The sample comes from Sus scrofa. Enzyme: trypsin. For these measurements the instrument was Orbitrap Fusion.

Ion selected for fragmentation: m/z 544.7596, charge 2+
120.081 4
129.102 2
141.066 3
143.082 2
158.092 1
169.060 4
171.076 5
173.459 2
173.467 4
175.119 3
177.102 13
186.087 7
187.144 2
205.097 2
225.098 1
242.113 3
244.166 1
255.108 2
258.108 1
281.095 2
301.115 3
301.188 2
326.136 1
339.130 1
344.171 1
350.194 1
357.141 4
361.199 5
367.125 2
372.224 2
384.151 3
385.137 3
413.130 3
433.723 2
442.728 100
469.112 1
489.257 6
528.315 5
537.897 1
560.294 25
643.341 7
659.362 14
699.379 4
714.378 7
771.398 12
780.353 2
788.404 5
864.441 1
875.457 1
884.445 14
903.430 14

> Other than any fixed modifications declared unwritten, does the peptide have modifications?
Yes, modified as follows: formylation on S3.

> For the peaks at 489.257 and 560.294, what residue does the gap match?
The gap is 71.037, which matches alanine (A), residue mass 71.037.

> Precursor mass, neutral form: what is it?
Neutral mass = 2 × (m/z − 1.00728) = 1087.505 Da.

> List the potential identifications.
{"ANS(fo)EVAQWR": "high"}

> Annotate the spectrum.
175.119 (y1) | 361.199 (y2) | 489.257 (y3) | 560.294 (y4) | 659.362 (y5) | 788.404 (y6) | 903.430 (y7) | 186.087 (b2) | 301.115 (b3) | 344.171 (y2-NH3) | 169.060 (b2-NH3) | 413.130 (b4-NH3) | 158.092 (a2)

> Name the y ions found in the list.
y1, y2, y3, y4, y5, y6 and y7.

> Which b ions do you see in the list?
b2 and b3.

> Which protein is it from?
Myosin-4 (MYH4, Q9TV62), residues 1366 to 1374; it is shared, with other genes numbering 42.